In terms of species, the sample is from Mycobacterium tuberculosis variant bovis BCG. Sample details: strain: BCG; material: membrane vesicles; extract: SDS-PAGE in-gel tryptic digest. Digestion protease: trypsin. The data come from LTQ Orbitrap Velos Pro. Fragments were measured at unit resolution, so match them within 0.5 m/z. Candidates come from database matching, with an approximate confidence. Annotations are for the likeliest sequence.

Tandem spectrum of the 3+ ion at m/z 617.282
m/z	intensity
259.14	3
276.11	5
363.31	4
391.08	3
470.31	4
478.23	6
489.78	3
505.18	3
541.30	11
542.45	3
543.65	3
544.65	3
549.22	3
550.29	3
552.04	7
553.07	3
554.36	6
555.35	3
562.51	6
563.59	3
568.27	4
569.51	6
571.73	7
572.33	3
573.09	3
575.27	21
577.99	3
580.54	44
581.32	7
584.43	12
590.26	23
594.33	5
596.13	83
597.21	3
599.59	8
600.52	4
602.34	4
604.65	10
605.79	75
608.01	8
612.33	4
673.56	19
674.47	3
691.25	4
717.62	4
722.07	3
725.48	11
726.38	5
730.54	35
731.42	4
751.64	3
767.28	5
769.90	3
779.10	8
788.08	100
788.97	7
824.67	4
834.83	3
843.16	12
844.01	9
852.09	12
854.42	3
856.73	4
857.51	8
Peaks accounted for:
y3 +H[Carbamidomethyl]TR: 470.31
y4 +A: 541.30
y5 +A: 612.33
y6 +L: 725.48
y7 +E: 854.42
y10^2 +GFT: 580.54
y11^2 +W: 673.56
y12^2 +N: 730.54
y14^2 +QD: 852.09
b3 +M[Oxidation]QD: 391.08
b4 +N: 505.18
b5 +W: 691.25
y14-18^2: 843.16
y13^2 or b13^2: 788.08
y4 13C: 542.45
y6 13C: 726.38
Rank 1: M[Oxidation]QDNWGFTELAAH[Carbamidomethyl]TR
Confidence: 70%
Next best: none